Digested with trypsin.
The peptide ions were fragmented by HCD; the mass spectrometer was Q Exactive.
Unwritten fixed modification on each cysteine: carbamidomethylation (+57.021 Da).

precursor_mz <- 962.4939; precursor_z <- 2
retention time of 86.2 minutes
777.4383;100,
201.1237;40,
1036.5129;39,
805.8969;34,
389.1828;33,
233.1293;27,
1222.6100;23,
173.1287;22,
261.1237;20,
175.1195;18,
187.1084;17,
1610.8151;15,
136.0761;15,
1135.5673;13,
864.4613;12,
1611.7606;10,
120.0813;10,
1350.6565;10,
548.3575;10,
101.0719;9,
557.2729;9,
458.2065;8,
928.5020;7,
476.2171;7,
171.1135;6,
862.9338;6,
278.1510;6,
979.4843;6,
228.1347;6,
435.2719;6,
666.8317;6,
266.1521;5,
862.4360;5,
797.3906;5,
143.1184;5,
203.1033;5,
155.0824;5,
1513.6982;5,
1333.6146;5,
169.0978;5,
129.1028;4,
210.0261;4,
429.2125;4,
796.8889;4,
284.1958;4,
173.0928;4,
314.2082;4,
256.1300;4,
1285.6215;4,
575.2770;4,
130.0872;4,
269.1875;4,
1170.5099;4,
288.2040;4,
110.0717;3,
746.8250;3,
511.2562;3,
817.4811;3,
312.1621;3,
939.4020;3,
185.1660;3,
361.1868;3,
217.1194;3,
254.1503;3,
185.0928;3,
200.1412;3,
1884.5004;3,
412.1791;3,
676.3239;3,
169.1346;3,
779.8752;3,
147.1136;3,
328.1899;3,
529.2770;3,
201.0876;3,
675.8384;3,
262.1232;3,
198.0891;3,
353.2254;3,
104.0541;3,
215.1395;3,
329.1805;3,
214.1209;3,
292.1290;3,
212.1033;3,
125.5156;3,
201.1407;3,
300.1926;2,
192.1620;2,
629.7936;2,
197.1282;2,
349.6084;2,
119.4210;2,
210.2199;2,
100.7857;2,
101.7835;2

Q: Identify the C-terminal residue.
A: It is arginine (R).

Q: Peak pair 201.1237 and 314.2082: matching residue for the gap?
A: Peak-to-peak difference 113.0845; matches leucine or isoleucine (L/I), residue mass 113.0841.

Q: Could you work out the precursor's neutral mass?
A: In daltons, 1922.973, from (m/z − 1.00728) × 2.

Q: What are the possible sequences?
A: SLIPYQSVGDNSDLFLR 0.99

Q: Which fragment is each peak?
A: imm. Q at 101.0719, imm. F at 120.0813, imm. Y at 136.0761, a2 at 173.1287, y1 at 175.1195, b2 at 201.1237, y2 at 288.2040, b3 at 314.2082, internal PYQ at 389.1828, y3 at 435.2719, internal PYQS at 476.2171, y4 at 548.3575, y12-H2O++ at 666.8317, y12++ at 675.8384, y14-H2O++ at 796.8889, y14-NH3++ at 797.3906, y14++ at 805.8969, y15++ at 862.4360, y15++ isotope at 862.9338, y7 at 864.4613, y8 at 979.4843, y9 at 1036.5129, y10 at 1135.5673, y11 at 1222.6100, y12 at 1350.6565

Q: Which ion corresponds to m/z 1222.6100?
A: m/z 1222.6100: y11, the last 11 residues (SVGDNSDLFLR), charge 1+.

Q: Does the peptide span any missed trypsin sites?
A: None present.

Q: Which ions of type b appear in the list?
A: b2 and b3.

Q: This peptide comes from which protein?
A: Fe/B12 periplasmic-binding domain-containing protein (AXG93_4316s1220, A0A176VRZ4), residues 546 to 562; it is shared, with other genes numbering 1.